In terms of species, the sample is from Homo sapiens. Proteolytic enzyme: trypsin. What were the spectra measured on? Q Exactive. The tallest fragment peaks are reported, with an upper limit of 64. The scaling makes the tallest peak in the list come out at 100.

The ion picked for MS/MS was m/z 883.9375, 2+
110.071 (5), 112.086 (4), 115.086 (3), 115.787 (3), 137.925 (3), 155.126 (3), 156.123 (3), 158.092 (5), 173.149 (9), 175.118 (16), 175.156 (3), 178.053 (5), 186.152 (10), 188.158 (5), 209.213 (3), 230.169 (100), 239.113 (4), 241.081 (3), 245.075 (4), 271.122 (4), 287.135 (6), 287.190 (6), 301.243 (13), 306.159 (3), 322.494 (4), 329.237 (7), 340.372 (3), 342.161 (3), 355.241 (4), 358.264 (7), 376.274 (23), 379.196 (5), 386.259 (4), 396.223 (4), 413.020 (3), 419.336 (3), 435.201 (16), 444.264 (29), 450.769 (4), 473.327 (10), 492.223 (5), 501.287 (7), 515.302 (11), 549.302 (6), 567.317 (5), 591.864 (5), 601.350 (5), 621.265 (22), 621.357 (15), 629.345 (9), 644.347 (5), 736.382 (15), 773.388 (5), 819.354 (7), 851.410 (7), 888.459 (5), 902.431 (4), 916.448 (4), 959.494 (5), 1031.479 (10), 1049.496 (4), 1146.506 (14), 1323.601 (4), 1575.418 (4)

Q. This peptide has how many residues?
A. Peptide length = 12 residues.

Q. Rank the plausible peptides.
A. (tmt)-VDGQTGEN(deam)DMNK(tmt) (prob. 99%)

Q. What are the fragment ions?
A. 230.169 [whole tag], 287.135 [int(GQT)], 301.243 [a1], 329.237 [b1], 358.264 [y1-H2O], 376.274 [y1], 444.264 [b2], 501.287 [b3], 601.350 [a4], 621.357 [y3], 629.345 [b4], 736.382 [y4], 851.410 [y5], 888.459 [a7], 916.448 [b7], 1031.479 [b8], 1146.506 [b9], 1323.601 [y10]

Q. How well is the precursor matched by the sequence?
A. Calculated m/z 883.9352 implies an error of +2.6 ppm.

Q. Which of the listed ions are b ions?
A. b1, b2, b3, b4, b7, b8 and b9.

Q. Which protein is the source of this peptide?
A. [F-actin]-monooxygenase MICAL2 (MICAL2, O94851), residues 666 to 677.